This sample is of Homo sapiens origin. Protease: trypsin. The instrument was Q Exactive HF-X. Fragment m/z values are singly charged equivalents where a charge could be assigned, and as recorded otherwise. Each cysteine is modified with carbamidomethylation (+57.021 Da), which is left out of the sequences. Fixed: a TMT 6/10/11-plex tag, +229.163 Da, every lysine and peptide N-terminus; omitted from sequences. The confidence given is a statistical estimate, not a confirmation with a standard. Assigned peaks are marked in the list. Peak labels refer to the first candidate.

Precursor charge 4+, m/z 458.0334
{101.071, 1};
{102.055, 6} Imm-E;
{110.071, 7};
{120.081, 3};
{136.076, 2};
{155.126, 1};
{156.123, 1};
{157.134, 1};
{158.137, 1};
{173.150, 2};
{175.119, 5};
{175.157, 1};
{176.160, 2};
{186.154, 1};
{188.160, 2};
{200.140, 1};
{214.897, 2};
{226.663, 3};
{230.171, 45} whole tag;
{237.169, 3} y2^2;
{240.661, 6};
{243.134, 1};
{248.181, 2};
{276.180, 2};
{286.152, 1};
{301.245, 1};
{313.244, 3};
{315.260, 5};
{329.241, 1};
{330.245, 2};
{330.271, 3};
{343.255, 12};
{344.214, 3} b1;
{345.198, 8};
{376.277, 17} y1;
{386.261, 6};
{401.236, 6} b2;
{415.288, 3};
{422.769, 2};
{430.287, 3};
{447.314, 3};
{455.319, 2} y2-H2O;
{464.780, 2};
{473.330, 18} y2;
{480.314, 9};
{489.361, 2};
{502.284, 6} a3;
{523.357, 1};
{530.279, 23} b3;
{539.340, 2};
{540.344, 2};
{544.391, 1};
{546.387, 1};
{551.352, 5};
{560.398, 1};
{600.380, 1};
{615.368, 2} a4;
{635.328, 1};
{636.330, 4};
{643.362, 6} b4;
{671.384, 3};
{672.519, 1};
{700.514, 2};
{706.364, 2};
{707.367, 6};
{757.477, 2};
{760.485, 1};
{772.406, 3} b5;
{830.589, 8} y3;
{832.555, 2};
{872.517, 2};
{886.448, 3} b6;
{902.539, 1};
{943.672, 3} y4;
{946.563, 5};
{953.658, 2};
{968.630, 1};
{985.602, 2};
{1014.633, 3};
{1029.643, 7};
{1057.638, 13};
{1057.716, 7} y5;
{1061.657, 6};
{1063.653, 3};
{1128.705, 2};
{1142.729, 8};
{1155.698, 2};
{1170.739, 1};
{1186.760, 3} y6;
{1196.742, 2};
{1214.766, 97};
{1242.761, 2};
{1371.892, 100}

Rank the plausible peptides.
#1 NGELENIKPK, very high, 99%

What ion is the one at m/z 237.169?
The peak at m/z 237.169 is assigned to y2^2, which represents the last 2 residues (PK), charge 2+.

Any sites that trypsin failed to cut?
No.

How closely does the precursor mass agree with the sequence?
A theoretical m/z of 458.0329 puts the error at +1.0 ppm.